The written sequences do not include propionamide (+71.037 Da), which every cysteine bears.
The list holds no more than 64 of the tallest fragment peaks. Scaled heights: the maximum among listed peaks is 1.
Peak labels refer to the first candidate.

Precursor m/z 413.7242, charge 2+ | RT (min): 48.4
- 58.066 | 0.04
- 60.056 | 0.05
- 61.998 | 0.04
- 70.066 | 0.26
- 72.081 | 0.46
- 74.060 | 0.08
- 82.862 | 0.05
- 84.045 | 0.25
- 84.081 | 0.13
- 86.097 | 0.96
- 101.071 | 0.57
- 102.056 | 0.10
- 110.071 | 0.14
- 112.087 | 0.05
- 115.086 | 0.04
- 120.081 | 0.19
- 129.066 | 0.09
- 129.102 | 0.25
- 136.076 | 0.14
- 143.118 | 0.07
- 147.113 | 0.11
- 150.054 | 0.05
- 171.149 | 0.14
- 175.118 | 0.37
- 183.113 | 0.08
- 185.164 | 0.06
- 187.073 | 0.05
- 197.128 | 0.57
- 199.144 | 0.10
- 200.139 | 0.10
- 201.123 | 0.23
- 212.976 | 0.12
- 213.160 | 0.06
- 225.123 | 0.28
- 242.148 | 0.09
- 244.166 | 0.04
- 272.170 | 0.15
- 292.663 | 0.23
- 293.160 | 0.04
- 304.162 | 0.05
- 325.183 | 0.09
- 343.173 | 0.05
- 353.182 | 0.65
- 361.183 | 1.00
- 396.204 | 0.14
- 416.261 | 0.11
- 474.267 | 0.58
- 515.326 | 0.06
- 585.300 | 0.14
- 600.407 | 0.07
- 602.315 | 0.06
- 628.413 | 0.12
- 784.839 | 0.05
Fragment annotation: 175.12 is y1 | 304.16 is y2 | 361.18 is y3 | 474.27 is y4 | 225.12 is b2 | 353.18 is b3 | 343.17 is y3-18 | 585.30 is y5-17 | 292.66 is y5-18^2 | 84.05 is a1 | 197.13 is a2 | 325.18 is a3 | 187.07 is int(GE) | 242.15 is int(LQ) | 86.10 is L/I immonium | 101.07 is Q immonium | 102.06 is E immonium | 112.09 is R-17 immonium
Possible identities:
1) [Gln->pyro-Glu]-QLQLGER | 99%
Calculated monoisotopic mass: 825.4345 Da; Cleavages seen: 5 of 6; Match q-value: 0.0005; Protein's organism: Bos taurus

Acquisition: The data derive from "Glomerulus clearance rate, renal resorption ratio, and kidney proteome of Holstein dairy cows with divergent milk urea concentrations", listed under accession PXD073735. Material from Bos taurus was analysed. Sample details: strain: German Holstein; material: kidney cortex and medulla; medium: total mixed ration, 15% crude protein. The enzyme used for digestion was trypsin. Recorded on Q Exactive HF.